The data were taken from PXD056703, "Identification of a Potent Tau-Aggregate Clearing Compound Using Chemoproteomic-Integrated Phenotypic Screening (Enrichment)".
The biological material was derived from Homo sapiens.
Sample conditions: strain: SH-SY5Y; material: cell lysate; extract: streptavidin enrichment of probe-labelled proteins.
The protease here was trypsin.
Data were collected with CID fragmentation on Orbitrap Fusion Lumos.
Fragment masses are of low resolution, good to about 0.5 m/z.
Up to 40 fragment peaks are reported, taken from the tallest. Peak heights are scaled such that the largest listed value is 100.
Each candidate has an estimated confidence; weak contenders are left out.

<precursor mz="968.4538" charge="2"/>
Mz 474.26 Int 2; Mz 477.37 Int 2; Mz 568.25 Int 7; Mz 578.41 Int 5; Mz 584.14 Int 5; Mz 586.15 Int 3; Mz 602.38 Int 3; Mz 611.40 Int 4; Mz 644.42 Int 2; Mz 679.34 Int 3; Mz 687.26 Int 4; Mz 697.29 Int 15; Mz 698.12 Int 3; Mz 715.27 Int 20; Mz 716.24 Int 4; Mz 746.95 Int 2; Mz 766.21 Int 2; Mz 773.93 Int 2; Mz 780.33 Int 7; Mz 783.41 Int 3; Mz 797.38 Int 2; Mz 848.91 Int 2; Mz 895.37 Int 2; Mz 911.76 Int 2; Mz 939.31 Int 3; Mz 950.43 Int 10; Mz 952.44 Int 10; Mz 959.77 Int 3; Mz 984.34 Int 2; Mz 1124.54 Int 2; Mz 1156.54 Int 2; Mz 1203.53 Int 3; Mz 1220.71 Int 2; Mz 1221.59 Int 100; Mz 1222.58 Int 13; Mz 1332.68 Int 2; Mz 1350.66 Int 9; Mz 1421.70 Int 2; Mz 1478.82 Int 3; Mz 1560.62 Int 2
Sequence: AGLESGAEPGDGDSDTTK[+229.1629] - very strong
Mods: a TMT 6/10/11-plex tag on K18; Molecular formula: C75[13C]4H127N20[15N]O35; Calculated monoisotopic mass: 1934.8908 Da; Mass error: +1.2 ppm; Source protein: H/ACA ribonucleoprotein complex subunit DKC1 (DKC1, O60832); Protein positions: 481-498; Organism: Homo sapiens; Precursor neutral mass: 1934.893 Da
Fragment annotation: y2 477.37; y3 578.41; y5 780.33; y6 895.37; y7 952.44; y9 1124.54; y10 1221.59; y10(2+) 611.40; y11 1350.66; y12 1421.70; y13 1478.82; y14(2+) 783.41; b7 586.15; b8 715.27; b11 984.34; b13 1156.54; b17 1560.62; y10-H2O 1203.53; y10-H2O(2+) 602.38; y11-H2O 1332.68; b7-H2O 568.25; b8-H2O 697.29; a8 687.26; b8-H2O 13C 698.12; b8 13C 716.24; y10 13C 1222.58